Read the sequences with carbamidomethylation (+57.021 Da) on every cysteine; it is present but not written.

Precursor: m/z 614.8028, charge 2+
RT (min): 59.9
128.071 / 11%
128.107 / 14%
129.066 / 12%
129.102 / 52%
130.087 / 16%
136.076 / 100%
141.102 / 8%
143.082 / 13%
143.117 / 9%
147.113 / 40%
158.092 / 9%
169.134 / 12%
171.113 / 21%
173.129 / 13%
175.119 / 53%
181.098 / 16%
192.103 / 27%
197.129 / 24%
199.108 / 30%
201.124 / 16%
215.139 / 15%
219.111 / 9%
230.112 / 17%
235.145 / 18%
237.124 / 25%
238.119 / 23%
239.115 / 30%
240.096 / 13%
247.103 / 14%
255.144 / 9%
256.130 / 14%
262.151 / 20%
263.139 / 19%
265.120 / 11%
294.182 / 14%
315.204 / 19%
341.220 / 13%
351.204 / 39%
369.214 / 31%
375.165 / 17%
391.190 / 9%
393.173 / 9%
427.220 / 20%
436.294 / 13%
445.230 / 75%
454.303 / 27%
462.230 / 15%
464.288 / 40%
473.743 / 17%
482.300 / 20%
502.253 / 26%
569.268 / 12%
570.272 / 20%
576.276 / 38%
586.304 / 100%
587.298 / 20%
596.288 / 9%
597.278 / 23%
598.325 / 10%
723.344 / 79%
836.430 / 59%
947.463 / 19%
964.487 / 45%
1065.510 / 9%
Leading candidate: YTQLFNATDR, probability 99%
Formula: C54H81N15O18
Monoisotopic mass: 1227.5884 Da
Precursor mass error: +2.2 ppm
Matched intensity: 31%
Backbone bonds with an ion: 7 of 9
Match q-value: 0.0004
Measured neutral mass: 1227.591 Da
Order taken from the database: Y1-T2, T8-D9
Marked peaks: 136.08: imm(Y); 158.09: y1-NH3; 175.12: y1; 237.12: a2; 265.12: b2; 375.17: b3-H2O; 391.19: y3; 462.23: y4; 473.74: y8-H2O^2+; 576.28: y5; 723.34: y6; 836.43: y7; 947.46: y8-NH3; 964.49: y8

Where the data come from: Organism of origin: Bombyx mori. Experimental condition: material: whole animal; time: pupa, day 3 post-pupation; stage: pupa. Protein digestion was performed with trypsin. Acquisition: HCD on Orbitrap Exploris 480.